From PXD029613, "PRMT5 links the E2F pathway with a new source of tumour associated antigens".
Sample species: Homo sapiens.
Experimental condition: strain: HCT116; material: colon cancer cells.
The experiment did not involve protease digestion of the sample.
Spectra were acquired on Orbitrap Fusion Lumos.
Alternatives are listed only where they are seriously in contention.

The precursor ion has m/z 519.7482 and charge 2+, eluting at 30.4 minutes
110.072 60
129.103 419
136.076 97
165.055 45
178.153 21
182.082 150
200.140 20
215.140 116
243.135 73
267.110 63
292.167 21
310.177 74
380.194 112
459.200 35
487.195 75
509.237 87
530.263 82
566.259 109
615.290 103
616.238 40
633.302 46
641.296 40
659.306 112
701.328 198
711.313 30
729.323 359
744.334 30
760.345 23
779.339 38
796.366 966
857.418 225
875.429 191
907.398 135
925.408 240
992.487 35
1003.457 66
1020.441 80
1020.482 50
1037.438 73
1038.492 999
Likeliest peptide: LEHEGYKY
Est. probability: 99%
Monoisotopic mass: 1037.4818 Da | Precursor error: +0.0 ppm | Share of listed intensity explained: 78% | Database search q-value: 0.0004 | Protein: Chromodomain-helicase-DNA-binding protein 4 (CHD4, Q14839) | Position in protein: 1086-1093 | Observed mass: 1037.482 Da | Residues whose order the peaks leave open: none
Matched peaks: 110.07 is H immonium, 136.08 is Y immonium, 182.08 is y1, 215.14 is a2, 243.14 is b2, 267.11 is EH internal, 292.17 is y2-H2O, 310.18 is y2, 380.19 is b3, 487.20 is HEGY internal, 509.24 is b4, 530.26 is y4, 566.26 is b5, 641.30 is y5-H2O, 659.31 is y5, 701.33 is a6, 711.31 is b6-H2O, 729.32 is b6, 779.34 is y6-NH3, 796.37 is y6, 857.42 is b7, 907.40 is y7-H2O, 925.41 is y7, 1038.49 is precursor